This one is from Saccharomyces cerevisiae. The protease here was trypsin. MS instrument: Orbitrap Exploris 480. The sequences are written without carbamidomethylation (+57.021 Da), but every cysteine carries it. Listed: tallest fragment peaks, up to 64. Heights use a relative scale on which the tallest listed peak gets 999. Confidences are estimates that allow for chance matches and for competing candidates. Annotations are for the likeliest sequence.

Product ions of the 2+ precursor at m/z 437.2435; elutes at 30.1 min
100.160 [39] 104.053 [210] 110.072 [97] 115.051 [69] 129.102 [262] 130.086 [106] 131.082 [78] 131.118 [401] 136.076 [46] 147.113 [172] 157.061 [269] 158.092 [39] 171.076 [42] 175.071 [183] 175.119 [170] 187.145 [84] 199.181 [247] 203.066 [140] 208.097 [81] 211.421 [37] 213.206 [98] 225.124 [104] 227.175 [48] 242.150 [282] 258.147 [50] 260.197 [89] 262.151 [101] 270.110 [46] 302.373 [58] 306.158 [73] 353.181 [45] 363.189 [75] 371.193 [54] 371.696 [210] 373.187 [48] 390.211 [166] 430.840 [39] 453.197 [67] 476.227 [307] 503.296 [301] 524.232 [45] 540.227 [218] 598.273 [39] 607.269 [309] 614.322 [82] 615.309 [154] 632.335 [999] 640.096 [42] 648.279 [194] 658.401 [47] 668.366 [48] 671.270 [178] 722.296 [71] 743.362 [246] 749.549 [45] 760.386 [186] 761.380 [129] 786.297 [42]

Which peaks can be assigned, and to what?
175.119,y1 +R
262.151,y2 +S
390.211,y3 +Q
503.296,y4 +I
632.335,y5 +E
760.386,y6 +Q
242.150,b2 +LQ
371.193,b3 +E
158.092,y1-NH3
373.187,y3-NH3
614.322,y5-H2O
615.309,y5-NH3
743.362,y6-NH3
371.696,y6-H2O++
225.124,b2-NH3
353.181,b3-H2O

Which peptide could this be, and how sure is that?
LQEIQSR - 0.99
Probable second peptide in the scan: SDMSM(+15.99)MR/2 at m/z 437.17, with b2 203.066, y2 306.158, y3 453.197, y4 540.227, y5 671.270, y6 786.297